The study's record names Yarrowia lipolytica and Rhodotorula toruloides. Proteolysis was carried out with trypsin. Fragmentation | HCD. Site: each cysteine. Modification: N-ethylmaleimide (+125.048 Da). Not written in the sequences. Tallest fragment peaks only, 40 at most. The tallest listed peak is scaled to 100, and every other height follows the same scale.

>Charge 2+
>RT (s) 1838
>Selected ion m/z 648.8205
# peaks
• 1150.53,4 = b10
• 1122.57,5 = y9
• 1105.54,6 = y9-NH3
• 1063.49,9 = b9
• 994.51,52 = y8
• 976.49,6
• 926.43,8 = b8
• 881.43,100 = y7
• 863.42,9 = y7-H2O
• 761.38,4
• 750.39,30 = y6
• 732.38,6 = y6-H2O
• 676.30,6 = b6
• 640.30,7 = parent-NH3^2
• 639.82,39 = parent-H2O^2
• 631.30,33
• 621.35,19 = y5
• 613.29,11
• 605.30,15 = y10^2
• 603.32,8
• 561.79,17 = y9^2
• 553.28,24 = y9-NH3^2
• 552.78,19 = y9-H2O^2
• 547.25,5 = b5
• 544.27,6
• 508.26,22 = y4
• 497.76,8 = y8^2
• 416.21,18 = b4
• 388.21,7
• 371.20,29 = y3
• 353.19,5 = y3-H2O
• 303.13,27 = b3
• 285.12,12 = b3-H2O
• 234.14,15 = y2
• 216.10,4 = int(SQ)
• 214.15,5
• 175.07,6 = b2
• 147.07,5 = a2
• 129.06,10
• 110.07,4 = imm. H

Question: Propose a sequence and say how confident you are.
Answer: SSQIMELHHSK (0.99)

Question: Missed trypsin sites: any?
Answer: No missed cleavages.

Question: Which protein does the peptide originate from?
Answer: Superoxide dismutase (AAT19DRAFT_15909, A0A2T0A5F0, Rhodotorula toruloides), residues 34 to 44.

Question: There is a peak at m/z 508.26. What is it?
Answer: The peak at m/z 508.26 is y4: the last 4 residues (HHSK), charge 1+.

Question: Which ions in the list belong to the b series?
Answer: b2, b3, b4, b5, b6, b8, b9 and b10.